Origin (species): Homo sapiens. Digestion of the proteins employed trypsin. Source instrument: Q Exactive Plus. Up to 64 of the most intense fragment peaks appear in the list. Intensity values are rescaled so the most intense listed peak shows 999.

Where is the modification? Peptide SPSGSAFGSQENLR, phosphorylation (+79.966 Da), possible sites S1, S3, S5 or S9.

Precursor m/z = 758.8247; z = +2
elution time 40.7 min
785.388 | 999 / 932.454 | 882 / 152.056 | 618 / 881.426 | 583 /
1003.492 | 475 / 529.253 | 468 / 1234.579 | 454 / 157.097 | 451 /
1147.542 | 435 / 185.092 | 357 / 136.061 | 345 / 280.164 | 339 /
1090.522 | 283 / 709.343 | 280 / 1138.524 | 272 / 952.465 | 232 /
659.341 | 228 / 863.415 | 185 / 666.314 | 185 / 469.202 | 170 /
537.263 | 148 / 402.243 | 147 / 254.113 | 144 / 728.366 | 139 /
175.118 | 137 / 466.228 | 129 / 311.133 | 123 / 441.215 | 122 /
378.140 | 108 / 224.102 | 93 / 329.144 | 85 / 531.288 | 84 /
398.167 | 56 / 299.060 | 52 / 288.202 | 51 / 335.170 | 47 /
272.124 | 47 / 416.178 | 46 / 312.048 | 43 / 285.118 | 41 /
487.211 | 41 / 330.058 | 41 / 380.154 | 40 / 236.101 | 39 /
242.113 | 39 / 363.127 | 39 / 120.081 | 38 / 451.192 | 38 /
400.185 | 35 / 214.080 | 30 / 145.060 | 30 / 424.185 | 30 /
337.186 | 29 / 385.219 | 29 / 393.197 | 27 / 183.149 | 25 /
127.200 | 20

The modified site is S9, giving SPSGSAFGS[Phospho]QENLR. S9, not S5, is consistent with b5+ at 416.178 and b6+ at 487.211. The modification must be on S9, not on S3, to fit b3+ at 272.124, b4+ at 329.144 and b5+ at 416.178. Evidence: b2+ at 185.092, b3+ at 272.124 and b4+ at 329.144. Fits S9. Does not fit S1.

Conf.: high
Annotation:
120.081: imm. F
145.060: internal-SG
157.097: a2+
175.118: y1+
185.092: b2+
224.102: internal-PSG-H2O
242.113: internal-PSG
254.113: b3-H2O+
272.124: b3+
288.202: y2+
311.133: b4-H2O+
329.144: b4+
385.219: y3-NH3+
393.197: y7-H3PO4++
398.167: b5-H2O+
402.243: y3+
416.178: b5+
469.202: b6-H2O+
487.211: b6+
531.288: y4+
659.341: y5+
666.314: y13-H3PO4++
728.366: y6-H3PO4+
785.388: y7-H3PO4+
932.454: y8-H3PO4+
1003.492: y9-H3PO4+
1090.522: y10-H3PO4+
1147.542: y11-H3PO4+
1234.579: y12-H3PO4+